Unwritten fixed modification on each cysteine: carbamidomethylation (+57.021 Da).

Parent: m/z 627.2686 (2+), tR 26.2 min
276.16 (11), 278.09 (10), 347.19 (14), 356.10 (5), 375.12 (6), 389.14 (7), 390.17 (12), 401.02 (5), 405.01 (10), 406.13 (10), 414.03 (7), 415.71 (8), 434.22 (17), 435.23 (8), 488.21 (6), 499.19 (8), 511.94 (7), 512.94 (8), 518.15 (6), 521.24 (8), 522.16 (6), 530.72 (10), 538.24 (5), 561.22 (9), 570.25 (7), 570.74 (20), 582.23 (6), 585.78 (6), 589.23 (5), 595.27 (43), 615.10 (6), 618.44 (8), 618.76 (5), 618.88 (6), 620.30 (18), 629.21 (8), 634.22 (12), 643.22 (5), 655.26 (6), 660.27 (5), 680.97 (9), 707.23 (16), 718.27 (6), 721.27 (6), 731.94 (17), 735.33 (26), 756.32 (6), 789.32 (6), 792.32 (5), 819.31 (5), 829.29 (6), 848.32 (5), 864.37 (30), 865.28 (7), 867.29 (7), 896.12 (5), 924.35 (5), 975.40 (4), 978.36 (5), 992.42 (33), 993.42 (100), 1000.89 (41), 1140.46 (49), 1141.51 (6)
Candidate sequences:
- LM(ox)EEN(deam)WSAEK 99%
Calculated mass: 1252.5282 Da
Explained intensity: 49%
Cleavages seen: 8 of 9
Organism: Bos taurus
Neutral mass: 1252.523 Da
Peak assignments:
276.16 11 y2+
278.09 10 ?
347.19 14 y3+
356.10 5 ?
375.12 6 ?
389.14 7 int N(deam)WS
390.17 12 b3+
401.02 5 ?
405.01 10 ?
406.13 10 int M(ox)EE
414.03 7 ?
415.71 8 ?
434.22 17 y4+
435.23 8 ?
488.21 6 y8-H2O++
499.19 8 ?
511.94 7 ?
512.94 8 ?
518.15 6 ?
521.24 8 ?
522.16 6 ?
530.72 10 ?
538.24 5 ?
561.22 9 ?
570.25 7 ?
570.74 20 y9++
582.23 6 ?
585.78 6 ?
589.23 5 ?
595.27 43 precursor-CH4SO++
615.10 6 ?
618.44 8 ?
618.76 5 precursor-NH3++
618.88 6 ?
620.30 18 y5+
629.21 8 ?
634.22 12 ?
643.22 5 ?
655.26 6 ?
660.27 5 ?
680.97 9 ?
707.23 16 ?
718.27 6 ?
721.27 6 ?
731.94 17 ?
735.33 26 y6+
756.32 6 b6-CH4SO+
789.32 6 ?
792.32 5 ?
819.31 5 ?
829.29 6 ?
848.32 5 ?
864.37 30 y7+
865.28 7 ?
867.29 7 ?
896.12 5 ?
924.35 5 ?
975.40 4 y8-H2O+
978.36 5 ?
992.42 33 ?
993.42 100 y8+
1000.89 41 ?
1140.46 49 y9+
1141.51 6 ?

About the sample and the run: Species: Bos taurus. Sample details: strain: Holstein (donor dams); material: pooled embryos; setting: developed in vivo; time: 8-12 cell stage. Proteins were digested with trypsin. Acquisition was done on timsTOF Pro.